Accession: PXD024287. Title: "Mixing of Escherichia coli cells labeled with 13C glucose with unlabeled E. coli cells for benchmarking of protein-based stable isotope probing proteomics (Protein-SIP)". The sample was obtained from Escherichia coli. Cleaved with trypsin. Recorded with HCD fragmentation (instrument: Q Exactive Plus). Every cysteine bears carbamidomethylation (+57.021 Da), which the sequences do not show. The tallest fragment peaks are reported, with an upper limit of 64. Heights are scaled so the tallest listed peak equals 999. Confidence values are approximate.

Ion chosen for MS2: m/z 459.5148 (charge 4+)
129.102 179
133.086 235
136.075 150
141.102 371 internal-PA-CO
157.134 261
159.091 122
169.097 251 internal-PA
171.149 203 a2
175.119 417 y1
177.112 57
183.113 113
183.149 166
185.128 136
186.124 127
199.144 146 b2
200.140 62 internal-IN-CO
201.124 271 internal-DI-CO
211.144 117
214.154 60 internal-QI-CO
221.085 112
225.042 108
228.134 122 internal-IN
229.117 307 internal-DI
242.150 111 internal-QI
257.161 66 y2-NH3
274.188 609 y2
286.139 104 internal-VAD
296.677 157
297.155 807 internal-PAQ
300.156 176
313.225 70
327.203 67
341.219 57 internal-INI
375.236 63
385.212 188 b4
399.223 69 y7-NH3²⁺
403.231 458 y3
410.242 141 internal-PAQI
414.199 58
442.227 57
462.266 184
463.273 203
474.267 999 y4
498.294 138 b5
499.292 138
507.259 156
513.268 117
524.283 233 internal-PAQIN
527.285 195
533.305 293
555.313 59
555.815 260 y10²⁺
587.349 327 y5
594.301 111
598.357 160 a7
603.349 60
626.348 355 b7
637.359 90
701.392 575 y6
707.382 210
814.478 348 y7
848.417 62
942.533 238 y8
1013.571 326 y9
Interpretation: VVADIAGVPAQINIAEVR
Estimated probability: 99%
Chemical formula: C81H139N23O25
Calculated monoisotopic mass: 1834.0312 Da
Bonds covered: 14 of 17
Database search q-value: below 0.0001
Probable second peptide in the scan: AIDLIDEAASSIR, 3+, precursor 458.58. Ions: b2 185.128, b3 300.156, y3 375.236, y4 462.266, y5 533.305